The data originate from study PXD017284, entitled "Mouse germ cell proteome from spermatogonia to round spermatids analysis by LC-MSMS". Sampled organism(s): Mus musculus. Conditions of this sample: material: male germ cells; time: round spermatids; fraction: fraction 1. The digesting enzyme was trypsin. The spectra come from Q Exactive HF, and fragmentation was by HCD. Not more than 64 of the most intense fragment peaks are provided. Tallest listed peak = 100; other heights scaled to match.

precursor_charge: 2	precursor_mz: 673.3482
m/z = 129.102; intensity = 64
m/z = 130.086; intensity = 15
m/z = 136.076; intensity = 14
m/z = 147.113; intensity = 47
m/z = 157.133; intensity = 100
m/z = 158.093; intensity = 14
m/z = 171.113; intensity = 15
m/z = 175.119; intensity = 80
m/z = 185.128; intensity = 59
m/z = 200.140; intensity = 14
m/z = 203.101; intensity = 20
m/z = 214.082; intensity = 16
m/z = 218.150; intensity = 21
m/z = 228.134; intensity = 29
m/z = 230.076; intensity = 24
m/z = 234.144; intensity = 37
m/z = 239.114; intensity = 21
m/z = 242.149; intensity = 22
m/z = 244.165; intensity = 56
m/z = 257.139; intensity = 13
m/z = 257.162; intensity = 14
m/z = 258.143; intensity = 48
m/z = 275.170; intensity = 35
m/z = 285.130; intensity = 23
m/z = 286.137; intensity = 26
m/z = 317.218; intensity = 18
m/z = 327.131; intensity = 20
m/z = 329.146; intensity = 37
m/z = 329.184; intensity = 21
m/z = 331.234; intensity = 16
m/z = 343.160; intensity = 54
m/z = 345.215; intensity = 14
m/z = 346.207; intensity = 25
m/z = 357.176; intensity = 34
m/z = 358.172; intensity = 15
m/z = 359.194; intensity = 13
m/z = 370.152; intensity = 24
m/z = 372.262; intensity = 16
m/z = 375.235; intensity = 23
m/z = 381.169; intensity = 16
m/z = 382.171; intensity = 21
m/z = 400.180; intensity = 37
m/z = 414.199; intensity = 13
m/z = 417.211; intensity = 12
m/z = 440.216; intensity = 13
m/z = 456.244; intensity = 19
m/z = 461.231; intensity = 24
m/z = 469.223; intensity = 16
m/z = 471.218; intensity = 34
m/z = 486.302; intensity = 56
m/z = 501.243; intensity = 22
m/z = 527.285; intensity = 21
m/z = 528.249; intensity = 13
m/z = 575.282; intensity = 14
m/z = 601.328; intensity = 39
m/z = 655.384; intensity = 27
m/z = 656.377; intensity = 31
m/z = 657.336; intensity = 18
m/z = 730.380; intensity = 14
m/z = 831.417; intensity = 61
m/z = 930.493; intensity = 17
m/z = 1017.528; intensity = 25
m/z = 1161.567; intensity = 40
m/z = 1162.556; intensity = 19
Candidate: ALGSSVTEN[Deamidated]NKPK [fairly confident, 95%]
Mods: deamidation on N9 | Elemental formula: C56H96N16O22 | Monoisotopic mass: 1344.6885 Da | Mass error: -4.9 ppm | Explained intensity: 41% | Bond coverage: 10 of 12
Explained peaks: {"147.113": "y(1)+", "244.165": "y(2)+", "372.262": "y(3)+", "486.302": "y(4)+", "601.328": "y(5)+", "831.417": "y(7)+", "930.493": "y(8)+", "1017.528": "y(9)+", "1161.567": "y(11)+", "185.128": "b(2)+", "242.149": "b(3)+", "329.184": "b(4)+", "129.102": "y(1)-H2O+", "130.086": "y(1)-NH3+", "357.176": "y(6)-NH3++", "157.133": "a(2)+", "258.143": "internal LGS", "358.172": "internal N[Deamidated]NK"}